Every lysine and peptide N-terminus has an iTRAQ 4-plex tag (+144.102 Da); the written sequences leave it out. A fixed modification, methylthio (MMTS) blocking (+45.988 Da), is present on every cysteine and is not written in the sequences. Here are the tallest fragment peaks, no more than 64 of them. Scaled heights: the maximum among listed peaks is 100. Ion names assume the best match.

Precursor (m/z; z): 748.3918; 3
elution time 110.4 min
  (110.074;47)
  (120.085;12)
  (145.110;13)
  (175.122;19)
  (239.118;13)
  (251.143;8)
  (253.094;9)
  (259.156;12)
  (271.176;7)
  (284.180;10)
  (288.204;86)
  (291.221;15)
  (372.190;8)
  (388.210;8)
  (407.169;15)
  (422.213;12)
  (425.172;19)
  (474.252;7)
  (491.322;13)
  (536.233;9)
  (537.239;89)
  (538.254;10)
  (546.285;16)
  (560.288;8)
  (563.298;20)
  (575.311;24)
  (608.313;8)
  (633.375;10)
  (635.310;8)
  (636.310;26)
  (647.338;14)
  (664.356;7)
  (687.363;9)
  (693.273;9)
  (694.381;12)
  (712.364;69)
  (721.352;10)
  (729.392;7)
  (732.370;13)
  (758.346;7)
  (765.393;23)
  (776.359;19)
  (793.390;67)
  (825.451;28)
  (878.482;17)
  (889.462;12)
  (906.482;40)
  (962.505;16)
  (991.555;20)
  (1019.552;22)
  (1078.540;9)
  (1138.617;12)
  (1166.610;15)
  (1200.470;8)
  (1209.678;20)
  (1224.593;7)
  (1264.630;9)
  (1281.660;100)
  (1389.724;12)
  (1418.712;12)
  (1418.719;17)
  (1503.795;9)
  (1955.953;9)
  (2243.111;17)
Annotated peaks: {"175.12": "y1 +R", "288.20": "y2 +L", "575.31": "y5 +TAD", "712.36": "y6 +H", "825.45": "y7 +I", "962.51": "y8 +H", "1224.59": "y10 +FD", "563.30": "b3 +RFD", "664.36": "b4 +T", "793.39": "b5 +E", "906.48": "b6 +I", "1019.55": "b7 +L", "1166.61": "b8 +F", "1281.66": "b9 +D", "1418.72": "b10 +H", "1955.95": "b15", "271.18": "y2-NH3", "546.29": "b3-NH3", "647.34": "b4-NH3", "776.36": "b5-NH3", "889.46": "b6-NH3", "1264.63": "b9-NH3", "765.39": "a5", "878.48": "a6", "991.56": "a7", "425.17": "HTAD internal", "110.07": "imm(H)"}
Proposed sequence: RFDTEILFDHIHTADLR
Probability: 0.99
PTMs: only the fixed ones; Intensity explained: 61%; Source protein: Thioredoxin reductase (trxB, A0A2W1KTR6); Protein positions: 81-97; Species: Acidithiobacillus ferrooxidans; Neutral mass: 2242.154 Da; Stretches of unproven order: R1-D3, T13-D15

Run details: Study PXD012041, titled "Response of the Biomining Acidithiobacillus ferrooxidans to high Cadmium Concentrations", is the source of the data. Sample organism: Acidithiobacillus ferrooxidans ATCC 53993. Experimental condition: strain: ATCC 53993; material: cells; itraq mix: control (114), adapted to 100 mM CdSO4 (115), 60 min shock in 75 mM CdSO4 (116). Peptides were produced with trypsin as the protease. Spectrometer: TripleTOF 5600.